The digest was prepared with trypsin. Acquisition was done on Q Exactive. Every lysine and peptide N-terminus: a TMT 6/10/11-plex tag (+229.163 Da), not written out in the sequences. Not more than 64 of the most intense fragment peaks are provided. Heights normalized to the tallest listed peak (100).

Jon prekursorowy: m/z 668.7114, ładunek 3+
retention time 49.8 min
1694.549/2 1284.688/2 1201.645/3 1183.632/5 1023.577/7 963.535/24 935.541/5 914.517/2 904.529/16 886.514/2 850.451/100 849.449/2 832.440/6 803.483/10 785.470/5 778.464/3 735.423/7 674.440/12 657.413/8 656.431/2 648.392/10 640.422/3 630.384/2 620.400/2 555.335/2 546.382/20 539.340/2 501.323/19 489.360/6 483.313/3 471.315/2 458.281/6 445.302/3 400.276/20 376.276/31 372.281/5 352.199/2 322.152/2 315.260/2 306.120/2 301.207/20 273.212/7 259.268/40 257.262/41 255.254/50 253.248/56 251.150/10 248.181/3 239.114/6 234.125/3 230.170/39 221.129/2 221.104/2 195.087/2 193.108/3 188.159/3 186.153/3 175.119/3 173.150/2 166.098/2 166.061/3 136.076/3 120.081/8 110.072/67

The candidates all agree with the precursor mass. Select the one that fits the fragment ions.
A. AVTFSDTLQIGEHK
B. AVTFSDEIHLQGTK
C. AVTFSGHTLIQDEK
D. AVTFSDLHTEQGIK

D - AVTFSDLHTEQGIK.

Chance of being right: 0.99
Peak annotations: y1 +K (376.276) | y2 +I (489.360) | y3 +G (546.382) | y4 +Q (674.440) | y5 +E (803.483) | y6 +T (904.529) | b1 +A (301.207) | b2 +V (400.276) | b3 +T (501.323) | b4 +F (648.392) | b5 +S (735.423) | b6 +D (850.451) | b7 +L (963.535) | b9 +HT (1201.645) | y4-18 (656.431) | y4-17 (657.413) | y5-18 (785.470) | y6-18 (886.514) | y7-18 (1023.577) | b3-18 (483.313) | b4-18 (630.384) | b6-18 (832.440) | b9-18 (1183.632) | a1 (273.212) | a2 (372.281) | a4 (620.400) | a7 (935.541) | internal HT-18 (221.104) | internal HT (239.114) | internal LH (251.150) | internal LHT (352.199) | imm(H) (110.072) | imm(F) (120.081) | cleaved tag (230.170)